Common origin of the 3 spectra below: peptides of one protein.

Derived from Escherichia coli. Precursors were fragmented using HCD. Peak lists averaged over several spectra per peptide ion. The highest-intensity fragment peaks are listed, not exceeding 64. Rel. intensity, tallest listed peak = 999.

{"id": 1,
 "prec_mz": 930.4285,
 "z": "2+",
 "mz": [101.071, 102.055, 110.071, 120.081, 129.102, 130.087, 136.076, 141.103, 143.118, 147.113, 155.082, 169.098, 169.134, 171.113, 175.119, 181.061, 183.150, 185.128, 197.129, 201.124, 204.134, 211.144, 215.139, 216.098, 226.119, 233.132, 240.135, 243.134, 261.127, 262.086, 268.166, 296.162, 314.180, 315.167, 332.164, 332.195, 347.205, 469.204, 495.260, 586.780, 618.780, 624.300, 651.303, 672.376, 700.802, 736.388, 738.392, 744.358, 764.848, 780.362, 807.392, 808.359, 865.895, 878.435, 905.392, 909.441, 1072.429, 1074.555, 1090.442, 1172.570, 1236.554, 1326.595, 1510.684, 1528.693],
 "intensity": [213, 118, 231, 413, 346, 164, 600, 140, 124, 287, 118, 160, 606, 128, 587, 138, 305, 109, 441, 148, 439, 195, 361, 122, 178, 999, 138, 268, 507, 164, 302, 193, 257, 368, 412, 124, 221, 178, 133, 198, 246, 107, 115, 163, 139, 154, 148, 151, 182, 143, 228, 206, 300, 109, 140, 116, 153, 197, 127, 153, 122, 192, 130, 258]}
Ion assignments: {"101.071": "immonium Q", "102.055": "immonium E", "129.102": "y1-H2O", "130.087": "y1-NH3", "136.076": "immonium Y", "147.113": "y1", "197.129": "b2-CH4SO", "204.134": "y2", "233.132": "a2", "261.127": "b2", "268.166": "b3-CH4SO", "314.180": "y3-H2O", "315.167": "y3-NH3", "332.164": "b3", "332.195": "y3", "495.260": "y4", "624.300": "y5", "764.848": "y13 2+", "1072.429": "y9-H2O", "1090.442": "y9", "1172.570": "b11-CH4SO", "1236.554": "b11", "1510.684": "b13-H2O", "1528.693": "b13"}
Matches:
1. M(ox)IAPILDEIADEYQGK with a potassium ion in place of a proton (+37.956 Da); the site is not settled 99%

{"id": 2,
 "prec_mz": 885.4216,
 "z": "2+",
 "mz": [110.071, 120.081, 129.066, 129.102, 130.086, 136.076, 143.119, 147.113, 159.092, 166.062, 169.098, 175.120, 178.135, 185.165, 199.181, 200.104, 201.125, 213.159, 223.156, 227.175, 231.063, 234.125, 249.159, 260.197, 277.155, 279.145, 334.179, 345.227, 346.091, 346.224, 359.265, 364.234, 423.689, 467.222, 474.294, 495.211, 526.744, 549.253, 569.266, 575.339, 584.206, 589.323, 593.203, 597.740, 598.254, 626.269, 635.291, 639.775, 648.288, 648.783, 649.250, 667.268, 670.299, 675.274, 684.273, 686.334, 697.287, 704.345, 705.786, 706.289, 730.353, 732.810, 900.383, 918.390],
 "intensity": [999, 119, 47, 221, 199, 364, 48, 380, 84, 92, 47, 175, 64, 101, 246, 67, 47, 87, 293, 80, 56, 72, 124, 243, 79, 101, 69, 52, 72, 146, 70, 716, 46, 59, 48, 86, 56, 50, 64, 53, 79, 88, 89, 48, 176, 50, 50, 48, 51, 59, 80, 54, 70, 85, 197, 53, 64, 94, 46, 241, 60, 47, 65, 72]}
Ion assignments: {"110.071": "immonium H", "120.081": "immonium F", "129.102": "y1-H2O", "130.086": "y1-NH3", "147.113": "y1", "185.165": "int VL-CO", "199.181": "a2", "213.159": "int VL", "227.175": "b2", "231.063": "int DD", "260.197": "y2", "346.224": "b3-H2O", "359.265": "y3", "364.234": "b3", "467.222": "int HLTD", "474.294": "y4", "575.339": "y5", "598.254": "b10 2+", "639.775": "b11-H2O 2+", "648.783": "b11 2+", "697.287": "b12-H2O 2+", "706.289": "b12 2+"}
Matches:
1. IIHLTDDSFDTDVLK, carrying a potassium ion in place of a proton (+37.956 Da) at an undetermined site 99%

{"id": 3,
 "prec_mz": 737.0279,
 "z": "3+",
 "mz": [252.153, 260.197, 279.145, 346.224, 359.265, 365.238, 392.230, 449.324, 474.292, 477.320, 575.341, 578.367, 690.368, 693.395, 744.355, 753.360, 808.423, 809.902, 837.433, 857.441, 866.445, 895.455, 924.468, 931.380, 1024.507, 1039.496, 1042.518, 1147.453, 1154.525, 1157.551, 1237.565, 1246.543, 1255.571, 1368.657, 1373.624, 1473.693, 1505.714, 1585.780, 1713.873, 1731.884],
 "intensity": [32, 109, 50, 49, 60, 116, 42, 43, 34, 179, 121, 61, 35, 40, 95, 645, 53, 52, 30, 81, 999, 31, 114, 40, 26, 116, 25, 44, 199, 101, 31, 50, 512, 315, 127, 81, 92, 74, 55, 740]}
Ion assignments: {"260.197": "y2", "359.265": "y3", "474.292": "y4", "477.320": "int IIHL", "575.341": "y5", "690.368": "y6", "744.355": "y13-H2O 2+", "753.360": "y13 2+", "809.902": "y14 2+", "837.433": "y7", "857.441": "y15-H2O 2+", "866.445": "y15 2+", "924.468": "y8", "1039.496": "y9", "1154.525": "y10", "1237.565": "y11-H2O", "1255.571": "y11", "1368.657": "y12", "1505.714": "y13", "1713.873": "y15-H2O", "1731.884": "y15"}
Matches:
1. M(ox)SDKIIHLTDDSFDTDVLK 99%

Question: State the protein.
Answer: Thioredoxin 1 (trxA, P0AA25).

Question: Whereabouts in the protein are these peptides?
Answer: MSDKIIHLTDDSFDTDVLK (1-19), IIHLTDDSFDTDVLK (5-19), MIAPILDEIADEYQGK (38-53).

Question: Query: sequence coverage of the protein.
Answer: 32%, that is 35 of 109 residues.